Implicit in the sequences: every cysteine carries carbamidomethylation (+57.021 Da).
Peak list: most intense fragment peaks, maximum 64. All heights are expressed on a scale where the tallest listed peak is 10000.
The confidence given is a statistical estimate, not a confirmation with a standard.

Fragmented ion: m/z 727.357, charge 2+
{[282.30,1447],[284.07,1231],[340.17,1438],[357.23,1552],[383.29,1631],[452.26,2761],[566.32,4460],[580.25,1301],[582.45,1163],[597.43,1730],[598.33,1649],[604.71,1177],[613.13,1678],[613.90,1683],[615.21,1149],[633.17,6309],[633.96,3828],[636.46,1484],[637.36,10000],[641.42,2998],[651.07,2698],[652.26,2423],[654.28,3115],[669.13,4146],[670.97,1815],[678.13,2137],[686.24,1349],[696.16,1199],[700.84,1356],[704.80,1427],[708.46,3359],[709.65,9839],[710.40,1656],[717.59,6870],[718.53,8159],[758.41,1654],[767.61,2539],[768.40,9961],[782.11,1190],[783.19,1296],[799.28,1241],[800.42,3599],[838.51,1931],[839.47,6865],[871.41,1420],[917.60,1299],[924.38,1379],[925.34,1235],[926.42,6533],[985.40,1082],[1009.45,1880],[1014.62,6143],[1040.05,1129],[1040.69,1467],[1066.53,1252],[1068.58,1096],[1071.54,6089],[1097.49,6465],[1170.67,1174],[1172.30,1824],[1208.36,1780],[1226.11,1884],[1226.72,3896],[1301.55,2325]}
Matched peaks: y2 +EK[+6.0201] 282.30; y4 +GI 452.26; y5 +N 566.32; y6 +A 637.36; y7 +M 768.40; y8 +A 839.47; y9 +S 926.42; y11 +GN 1097.49; y12 +E 1226.72; y12^2 613.90; y13^2 +N 670.97; b3 +LNE 357.23; b6 +GNS 615.21; b7 +A 686.24; b13 1301.55; b3-NH3 340.17; b8-H2O 799.28; b9-NH3 871.41; b10-NH3 985.40; precursor-H2O^2 718.53
Suggested sequence: LNEGNSAMANGIEK[+6.0201]
Confidence in the match: near certain, 99%
Other candidates: nothing close
Molecular formula: C52[13C]6H98N18O23S; Calculated mass: 1452.6974 Da; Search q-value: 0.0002; Measured neutral mass: 1452.699 Da

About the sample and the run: Organism: Mus musculus. Protease: trypsin. Spectra from LTQ Orbitrap. Expect fragment mass errors of up to 0.5 m/z.